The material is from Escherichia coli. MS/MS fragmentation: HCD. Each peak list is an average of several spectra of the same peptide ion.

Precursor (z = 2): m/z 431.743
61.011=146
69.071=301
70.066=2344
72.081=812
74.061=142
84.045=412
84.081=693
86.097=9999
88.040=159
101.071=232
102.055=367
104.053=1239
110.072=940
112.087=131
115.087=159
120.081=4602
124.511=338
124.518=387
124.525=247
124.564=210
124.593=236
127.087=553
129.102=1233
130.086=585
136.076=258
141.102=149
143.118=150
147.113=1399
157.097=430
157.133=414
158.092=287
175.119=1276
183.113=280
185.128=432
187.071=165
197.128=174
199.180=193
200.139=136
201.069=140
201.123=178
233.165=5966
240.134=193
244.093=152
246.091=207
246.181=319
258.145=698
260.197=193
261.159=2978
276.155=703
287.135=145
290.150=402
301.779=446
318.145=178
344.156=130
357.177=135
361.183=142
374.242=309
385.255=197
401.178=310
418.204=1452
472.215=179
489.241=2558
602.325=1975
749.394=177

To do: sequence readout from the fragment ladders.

Converting the precursor at m/z 431.743 (2+) to neutral mass gives 861.471 Da.

y series | from C-terminus | start H2O + H+ (19.018):
y1 175.119: +156.101 = R
y 361.183: +186.064 = maybe W, or A + D, or E + G; order not shown
y 418.204: +57.021 = G
y 489.241: +71.037 = A
y 602.325: +113.084 = L/I
y 749.394: +147.069 = F
Subtracting the last y ion from MH+: 113.08 = L/I

For the b series, read from the N-terminus and start from a proton (1.007):
b2 261.159: +260.152 = maybe F + L/I; order not shown
b3 374.242: +113.083 = L/I

That gives LFLAG[186.064 Da]R; these steps do not settle the rest. Any L could be I.

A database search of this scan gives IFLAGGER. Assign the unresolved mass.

The gap of 186.064 is GE, calculated 186.064.
The peptide's calculated mass is 861.471 Da.

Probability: 99%
Interpreted peaks: Imm-E-H2O = 84.045, Imm-L/I = 86.097, Imm-E = 102.055, Imm-R-NH3 = 112.087, Imm-F = 120.081, LA-CO internal = 157.133, y1-NH3 = 158.092, y1 = 175.119, LA internal = 185.128, GE internal = 187.071, a2 = 233.165, GGE internal = 244.093, b2 = 261.159, y2-NH3 = 287.135, y3-NH3 = 344.156, y3 = 361.183, b3 = 374.242, y4-NH3 = 401.178, y4 = 418.204, y5-NH3 = 472.215, y5 = 489.241, y6 = 602.325, y7 = 749.394